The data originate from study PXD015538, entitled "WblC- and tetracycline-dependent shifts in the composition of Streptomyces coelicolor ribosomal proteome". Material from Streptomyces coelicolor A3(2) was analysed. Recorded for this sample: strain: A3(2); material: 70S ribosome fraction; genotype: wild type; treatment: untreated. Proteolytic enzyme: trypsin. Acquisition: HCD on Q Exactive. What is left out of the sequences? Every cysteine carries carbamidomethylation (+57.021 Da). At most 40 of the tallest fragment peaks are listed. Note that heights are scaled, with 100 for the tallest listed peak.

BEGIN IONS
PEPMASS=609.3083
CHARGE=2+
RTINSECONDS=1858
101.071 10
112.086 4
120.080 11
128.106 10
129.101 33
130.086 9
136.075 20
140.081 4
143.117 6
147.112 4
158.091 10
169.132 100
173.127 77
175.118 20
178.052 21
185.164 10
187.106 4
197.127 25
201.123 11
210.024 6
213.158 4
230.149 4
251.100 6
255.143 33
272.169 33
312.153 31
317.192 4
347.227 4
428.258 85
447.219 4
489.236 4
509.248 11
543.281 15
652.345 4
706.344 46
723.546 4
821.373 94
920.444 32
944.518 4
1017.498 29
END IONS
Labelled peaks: 112.086 (R-NH3 immonium), 136.075 (Y immonium), 158.091 (y1-NH3), 169.132 (internal VP-CO), 173.127 (a2), 175.118 (y1), 197.127 (internal VP), 201.123 (b2), 255.143 (y2-NH3), 272.169 (y2), 312.153 (internal PVD), 428.258 (y4), 509.248 (y9²⁺), 543.281 (y5), 706.344 (y6), 821.373 (y7), 920.444 (y8), 1017.498 (y9)
Proposed peptide: TVPVDYDGVPR
Assignment confidence: firm
Modified residues: none | Intensity explained: 80% | From protein: Dihydrolipoyl dehydrogenase (pdhL, Q9S2Q6) | Protein positions: 357-367 | Precursor neutral mass: 1216.602 Da | Residues whose order the peaks leave open: T1-V2, G8-V9